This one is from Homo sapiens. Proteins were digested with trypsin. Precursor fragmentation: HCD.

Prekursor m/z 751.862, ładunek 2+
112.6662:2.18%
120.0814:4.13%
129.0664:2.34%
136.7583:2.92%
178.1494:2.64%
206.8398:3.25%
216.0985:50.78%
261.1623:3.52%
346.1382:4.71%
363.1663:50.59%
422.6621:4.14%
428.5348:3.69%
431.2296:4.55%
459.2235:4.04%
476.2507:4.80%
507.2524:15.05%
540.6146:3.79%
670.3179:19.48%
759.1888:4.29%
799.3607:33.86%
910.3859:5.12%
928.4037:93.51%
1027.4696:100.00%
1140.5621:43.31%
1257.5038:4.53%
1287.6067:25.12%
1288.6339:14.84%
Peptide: TNFLVEEYSTSGR - 99%
Modifications: none
Monoisotopic mass: 1501.7049 Da
Backbone bonds with an ion: 7 of 12
Protein: Sestrin-3 (SESN3, P58005)
Protein positions: 59-71
Taxon: Homo sapiens
Observed mass: 1501.709 Da
Peak identities: {"120.0814": "immonium F", "216.0985": "b2", "261.1623": "int FL", "346.1382": "b3-NH3", "363.1663": "b3", "459.2235": "b4-NH3", "476.2507": "b4", "507.2524": "y5", "670.3179": "y6", "799.3607": "y7", "910.3859": "y8-H2O", "928.4037": "y8", "1027.4696": "y9", "1140.5621": "y10"}